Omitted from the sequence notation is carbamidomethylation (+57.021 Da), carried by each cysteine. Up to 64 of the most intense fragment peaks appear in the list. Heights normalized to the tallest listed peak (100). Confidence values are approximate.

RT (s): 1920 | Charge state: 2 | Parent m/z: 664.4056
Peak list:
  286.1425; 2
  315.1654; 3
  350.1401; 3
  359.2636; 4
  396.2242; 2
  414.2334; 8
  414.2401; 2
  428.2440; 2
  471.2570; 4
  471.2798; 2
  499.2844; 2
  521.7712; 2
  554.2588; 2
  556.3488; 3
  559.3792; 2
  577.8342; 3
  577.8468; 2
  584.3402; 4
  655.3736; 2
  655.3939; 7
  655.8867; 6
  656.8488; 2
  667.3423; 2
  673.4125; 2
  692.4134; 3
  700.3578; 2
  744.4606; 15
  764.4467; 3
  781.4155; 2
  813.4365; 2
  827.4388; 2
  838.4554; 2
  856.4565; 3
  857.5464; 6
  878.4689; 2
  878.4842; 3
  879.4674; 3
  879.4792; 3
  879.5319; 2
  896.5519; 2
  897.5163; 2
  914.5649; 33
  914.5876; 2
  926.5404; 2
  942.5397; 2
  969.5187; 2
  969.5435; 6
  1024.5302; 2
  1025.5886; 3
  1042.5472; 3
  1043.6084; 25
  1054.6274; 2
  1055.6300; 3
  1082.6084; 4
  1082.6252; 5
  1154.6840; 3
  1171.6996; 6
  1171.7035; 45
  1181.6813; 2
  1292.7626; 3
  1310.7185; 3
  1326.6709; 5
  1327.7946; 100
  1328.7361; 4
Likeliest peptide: GVKEGIANSILVK
Reliability: confident
Mods: none; Formula: C59H106N16O18; Precursor error: +7.2 ppm; Matched intensity: 78%; Backbone bonds with an ion: 11 of 12; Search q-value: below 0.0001; Protein match: Enolase (eno, A0A3M7TCH9); Residues: 328-340; Organism: Chryseobacterium nematophagum; Neutral mass: 1326.797 Da; Order not fixed by the main ion series: G1-V2
Fragment matches:
- y3 +LVK, 359.2636
- y5 +SI, 559.3792
- y6 +N, 673.4125
- y7 +A, 744.4606
- y8 +I, 857.5464
- y9 +G, 914.5649
- y10 +E, 1043.6084
- y11 +K, 1171.7035
- b4, 414.2334
- b5 +G, 471.2570
- b6 +I, 584.3402
- b7 +A, 655.3736
- b9 +NS, 856.4565
- b10 +I, 969.5435
- b11 +L, 1082.6252
- b12 +V, 1181.6813
- y9-H2O, 896.5519
- y10-H2O, 1025.5886
- y11-NH3, 1154.6840
- y11-NH3 2+, 577.8468
- b4-H2O, 396.2242
- b9-H2O, 838.4554
- a6, 556.3488
- a11, 1054.6274
- parent-H2O 2+, 655.3939
- parent-NH3 2+, 655.8867
- parent, 1327.7946
- int. KEG, 315.1654
- a11 13C, 1055.6300

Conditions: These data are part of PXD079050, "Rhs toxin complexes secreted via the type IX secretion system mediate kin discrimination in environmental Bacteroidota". Sampled organism(s): Chryseobacterium nematophagum. Sample conditions: material: culture supernatant (secreted proteins); genotype: wild type; time: overnight culture; extract: TCA precipitation. Enzyme: trypsin. The data come from timsTOF HT.